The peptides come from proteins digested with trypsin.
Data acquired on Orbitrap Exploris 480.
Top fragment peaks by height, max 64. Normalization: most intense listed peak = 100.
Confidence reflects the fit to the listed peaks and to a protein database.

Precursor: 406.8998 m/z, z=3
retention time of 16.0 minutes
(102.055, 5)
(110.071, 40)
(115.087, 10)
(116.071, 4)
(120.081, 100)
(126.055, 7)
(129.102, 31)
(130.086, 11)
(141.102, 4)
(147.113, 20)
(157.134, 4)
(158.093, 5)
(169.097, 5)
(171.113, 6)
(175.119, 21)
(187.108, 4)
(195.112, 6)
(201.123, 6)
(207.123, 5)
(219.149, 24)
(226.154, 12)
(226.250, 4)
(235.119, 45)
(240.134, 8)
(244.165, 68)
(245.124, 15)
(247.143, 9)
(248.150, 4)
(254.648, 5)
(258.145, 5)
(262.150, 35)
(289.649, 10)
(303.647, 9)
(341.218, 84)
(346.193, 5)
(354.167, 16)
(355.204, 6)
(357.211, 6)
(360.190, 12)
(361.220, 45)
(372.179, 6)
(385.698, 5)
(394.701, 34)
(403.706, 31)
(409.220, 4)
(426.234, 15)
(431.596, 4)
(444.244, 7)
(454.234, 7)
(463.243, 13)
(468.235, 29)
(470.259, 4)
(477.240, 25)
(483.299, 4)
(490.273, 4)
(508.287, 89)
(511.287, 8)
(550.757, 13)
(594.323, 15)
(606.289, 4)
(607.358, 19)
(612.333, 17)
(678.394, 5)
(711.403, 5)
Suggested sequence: EKVSPAVFVSR
Confidence: 99%
PTMs: none; Calculated mass: 1217.6768 Da; Explained intensity: 39%
Annotated peaks:
a1	102.06
Imm-F	120.08
y1-NH3	158.09
y1	175.12
b2-H2O	240.13
y2-NH3	245.12
y4++	254.65
b2	258.15
y2	262.15
b3	357.21
y3	361.22
b4-H2O	426.23
b4	444.24
y4-H2O	490.27
y4	508.29
b6-H2O	594.32
y5	607.36
b6	612.33
y6	678.39
b7	711.40